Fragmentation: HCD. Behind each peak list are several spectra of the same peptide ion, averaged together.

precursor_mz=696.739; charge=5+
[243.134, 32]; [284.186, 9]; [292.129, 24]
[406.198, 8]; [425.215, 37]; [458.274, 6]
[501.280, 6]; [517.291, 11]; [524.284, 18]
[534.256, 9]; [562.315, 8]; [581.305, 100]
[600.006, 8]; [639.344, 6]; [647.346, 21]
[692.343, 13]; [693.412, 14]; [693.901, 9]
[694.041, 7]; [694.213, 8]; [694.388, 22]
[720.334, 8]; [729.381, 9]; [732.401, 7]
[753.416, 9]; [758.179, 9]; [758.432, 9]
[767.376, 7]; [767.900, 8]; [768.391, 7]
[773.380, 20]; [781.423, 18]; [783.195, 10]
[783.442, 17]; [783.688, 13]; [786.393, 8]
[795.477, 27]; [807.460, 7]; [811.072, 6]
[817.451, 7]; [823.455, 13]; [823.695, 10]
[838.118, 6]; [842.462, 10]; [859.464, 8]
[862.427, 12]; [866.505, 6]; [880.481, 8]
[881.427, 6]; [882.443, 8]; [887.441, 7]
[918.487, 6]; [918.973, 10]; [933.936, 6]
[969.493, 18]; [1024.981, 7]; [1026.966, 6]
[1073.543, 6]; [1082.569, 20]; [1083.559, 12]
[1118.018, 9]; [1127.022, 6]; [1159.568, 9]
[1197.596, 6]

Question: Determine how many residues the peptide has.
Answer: 31 residues.

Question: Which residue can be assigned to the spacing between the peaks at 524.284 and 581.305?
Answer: The distance between the peaks is 57.021, which fits the residue mass of glycine (G), 57.021.

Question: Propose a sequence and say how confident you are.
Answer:
- LEYQWTNNIGDAHTIGTRPDN(+0.98)GMLSLGVSYR (confidence 99%)

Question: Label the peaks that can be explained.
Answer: 581.305 is y5, 425.215 is y3, 243.134 is b2, 292.129 is internal YQ, 694.388 is y6, 773.380 is y22+++, 1082.569 is y10, 524.284 is y4, 969.493 is y18++, 781.423 is y7, 692.343 is a5, 1083.559 is y10 isotope, 862.427 is y16++, 918.973 is y17++, 1159.568 is y22++, 534.256 is b4, 720.334 is b5, 406.198 is b3, 1073.543 is y20++, 1197.596 is y11, 811.072 is y23+++